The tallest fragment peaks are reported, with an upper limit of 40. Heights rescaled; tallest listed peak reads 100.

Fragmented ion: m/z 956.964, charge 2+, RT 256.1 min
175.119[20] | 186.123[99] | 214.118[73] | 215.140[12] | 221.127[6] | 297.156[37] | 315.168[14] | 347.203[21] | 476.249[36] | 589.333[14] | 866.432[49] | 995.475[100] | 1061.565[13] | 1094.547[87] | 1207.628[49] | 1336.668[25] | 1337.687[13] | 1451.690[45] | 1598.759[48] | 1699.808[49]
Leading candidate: NVTFDELVENYIEATR, 0.99
Modifications: none; Monoisotopic mass: 1911.9214 Da; Intensity explained: 95%; Backbone bonds with an ion: 12 of 15; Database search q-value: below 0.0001; Measured neutral mass: 1911.913 Da; Residues whose order the peaks leave open: N1-V2, N10-Y11, A14-T15
Peak identities: 175.119 y1, 186.123 a2, 214.118 b2, 297.156 b3-18, 315.168 b3, 347.203 y3, 476.249 y4, 589.333 y5, 866.432 y7, 995.475 y8, 1094.547 y9, 1207.628 y10, 1336.668 y11, 1451.690 y12, 1598.759 y13, 1699.808 y14

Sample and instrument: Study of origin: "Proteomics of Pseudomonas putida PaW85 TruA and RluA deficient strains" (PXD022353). The biological source of the sample is Pseudomonas putida KT2440. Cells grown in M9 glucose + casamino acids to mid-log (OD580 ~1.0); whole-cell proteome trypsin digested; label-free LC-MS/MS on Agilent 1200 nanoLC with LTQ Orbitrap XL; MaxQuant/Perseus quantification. Digestion: trypsin. Note that the instrument was LTQ Orbitrap XL.